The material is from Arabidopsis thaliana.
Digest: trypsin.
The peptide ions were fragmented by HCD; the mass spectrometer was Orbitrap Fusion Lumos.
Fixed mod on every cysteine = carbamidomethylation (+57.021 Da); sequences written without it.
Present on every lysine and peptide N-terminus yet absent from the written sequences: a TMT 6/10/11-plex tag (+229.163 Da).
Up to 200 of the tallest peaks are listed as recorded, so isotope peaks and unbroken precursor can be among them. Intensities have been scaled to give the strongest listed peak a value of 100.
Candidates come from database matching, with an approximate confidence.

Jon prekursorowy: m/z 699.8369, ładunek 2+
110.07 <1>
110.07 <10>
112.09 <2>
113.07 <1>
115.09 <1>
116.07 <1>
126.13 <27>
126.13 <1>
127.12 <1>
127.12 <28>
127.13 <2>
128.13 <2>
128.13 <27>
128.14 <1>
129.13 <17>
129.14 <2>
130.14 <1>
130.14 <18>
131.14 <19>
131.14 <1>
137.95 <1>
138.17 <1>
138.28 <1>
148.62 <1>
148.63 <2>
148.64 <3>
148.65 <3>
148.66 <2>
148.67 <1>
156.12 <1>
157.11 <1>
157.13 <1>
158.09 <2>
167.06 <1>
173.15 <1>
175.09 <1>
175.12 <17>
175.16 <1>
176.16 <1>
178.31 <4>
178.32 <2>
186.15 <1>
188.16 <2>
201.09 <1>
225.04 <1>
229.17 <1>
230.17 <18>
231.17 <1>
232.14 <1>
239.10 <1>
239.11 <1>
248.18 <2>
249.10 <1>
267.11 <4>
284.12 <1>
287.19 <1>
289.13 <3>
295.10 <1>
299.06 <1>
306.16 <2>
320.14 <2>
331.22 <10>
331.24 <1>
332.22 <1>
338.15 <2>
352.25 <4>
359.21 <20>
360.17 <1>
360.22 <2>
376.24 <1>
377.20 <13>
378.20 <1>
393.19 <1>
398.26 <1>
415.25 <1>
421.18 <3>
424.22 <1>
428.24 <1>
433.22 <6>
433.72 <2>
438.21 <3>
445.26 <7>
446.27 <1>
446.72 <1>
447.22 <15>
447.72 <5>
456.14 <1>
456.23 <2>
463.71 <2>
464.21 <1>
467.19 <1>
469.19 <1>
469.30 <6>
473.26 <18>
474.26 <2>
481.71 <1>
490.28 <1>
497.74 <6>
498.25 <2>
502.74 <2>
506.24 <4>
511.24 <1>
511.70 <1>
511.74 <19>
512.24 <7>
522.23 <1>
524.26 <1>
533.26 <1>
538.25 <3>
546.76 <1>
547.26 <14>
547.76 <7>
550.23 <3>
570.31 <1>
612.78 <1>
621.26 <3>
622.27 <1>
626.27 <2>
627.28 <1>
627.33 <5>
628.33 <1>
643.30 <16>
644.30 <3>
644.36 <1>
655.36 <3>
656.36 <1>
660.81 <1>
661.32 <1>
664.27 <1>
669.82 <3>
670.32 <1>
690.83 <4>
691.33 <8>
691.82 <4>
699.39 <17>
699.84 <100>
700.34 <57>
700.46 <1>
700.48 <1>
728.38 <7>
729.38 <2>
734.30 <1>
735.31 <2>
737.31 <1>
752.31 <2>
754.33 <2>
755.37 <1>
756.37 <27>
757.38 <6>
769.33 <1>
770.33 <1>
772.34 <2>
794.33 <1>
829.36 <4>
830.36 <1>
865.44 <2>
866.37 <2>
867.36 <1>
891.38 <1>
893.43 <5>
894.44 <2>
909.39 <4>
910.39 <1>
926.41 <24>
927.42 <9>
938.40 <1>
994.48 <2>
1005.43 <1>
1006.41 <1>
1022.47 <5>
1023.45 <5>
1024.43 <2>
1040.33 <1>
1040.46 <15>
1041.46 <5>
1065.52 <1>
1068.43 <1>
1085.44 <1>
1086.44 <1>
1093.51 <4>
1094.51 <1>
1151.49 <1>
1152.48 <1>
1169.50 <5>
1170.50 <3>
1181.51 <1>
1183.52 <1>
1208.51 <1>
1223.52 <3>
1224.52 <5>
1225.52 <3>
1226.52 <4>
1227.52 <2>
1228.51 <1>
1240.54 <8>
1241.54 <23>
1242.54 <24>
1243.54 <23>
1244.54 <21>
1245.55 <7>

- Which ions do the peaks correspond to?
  [(175.12, "y1 +R"), (306.16, "y2 +M"), (377.20, "y3 +A"), (506.24, "y4 +E"), (643.30, "y5 +H"), (772.34, "y6 +E"), (829.36, "y7 +G"), (926.41, "y8 +P"), (463.71, "y8++"), (1040.46, "y9 +N"), (359.21, "b1 +E"), (473.26, "b2 +N"), (570.31, "b3 +P"), (627.33, "b4 +G"), (756.37, "b5 +E"), (893.43, "b6 +H"), (447.22, "b6++"), (1022.47, "b7 +E"), (511.74, "b7++"), (1093.51, "b8 +A"), (547.26, "b8++"), (612.78, "b9++ +M"), (157.11, "y1-H2O"), (158.09, "y1-NH3"), (289.13, "y2-NH3"), (360.17, "y3-NH3"), (626.27, "y5-NH3"), (754.33, "y6-H2O"), (909.39, "y8-NH3"), (456.23, "b2-NH3"), (438.21, "b6-H2O++"), (502.74, "b7-H2O++"), (538.25, "b8-H2O++"), (331.22, "a1"), (445.26, "a2"), (728.38, "a5"), (865.44, "a6"), (994.48, "a7"), (1065.52, "a8"), (690.83, "parent-H2O++"), (691.33, "parent-NH3++"), (699.84, "parent++"), (201.09, "int. EA"), (239.11, "int. EH-CO"), (249.10, "int. EH-H2O"), (267.11, "int. EH"), (284.12, "int. PGE"), (320.14, "int. HEA-H2O"), (338.15, "int. HEA"), (421.18, "int. PGEH"), (467.19, "int. EHEA"), (469.19, "int. HEAM"), (550.23, "int. PGEHE"), (621.26, "int. PGEHEA"), (110.07, "imm(H)"), (112.09, "imm(R-NH3)"), (230.17, "intact tag"), (126.13, "reporter"), (126.13, "reporter"), (127.12, "reporter"), (127.12, "reporter"), (127.13, "reporter"), (128.13, "reporter"), (128.13, "reporter"), (128.14, "reporter"), (129.13, "reporter"), (129.14, "reporter"), (130.14, "reporter"), (130.14, "reporter"), (131.14, "reporter"), (131.14, "reporter"), (231.17, "intact tag isotope"), (332.22, "a1 isotope"), (360.22, "b1 isotope"), (378.20, "y3 isotope"), (446.27, "a2 isotope"), (447.72, "b6++ isotope"), (464.21, "y8++ isotope"), (474.26, "b2 isotope"), (512.24, "b7++ isotope"), (547.76, "b8++ isotope"), (622.27, "int. PGEHEA isotope"), (627.28, "y5-NH3 isotope"), (628.33, "b4 isotope"), (644.30, "y5 isotope"), (691.82, "parent-NH3++ isotope"), (700.34, "parent++ isotope"), (729.38, "a5 isotope"), (757.38, "b5 isotope"), (830.36, "y7 isotope"), (894.44, "b6 isotope"), (910.39, "y8-NH3 isotope"), (927.42, "y8 isotope"), (1041.46, "y9 isotope"), (1094.51, "b8 isotope")]

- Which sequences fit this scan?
  ENPGEHEAMR
Probability correct: 0.99
Next best: nothing close

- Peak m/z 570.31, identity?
  m/z 570.31 corresponds to b3, i.e. the first 3 residues (ENP), charge 1+.

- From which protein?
  (thale cress) hypothetical protein (AT9943_LOCUS170, A0A7G2DS10), residues 1042 to 1051 (shared; other genes: 8).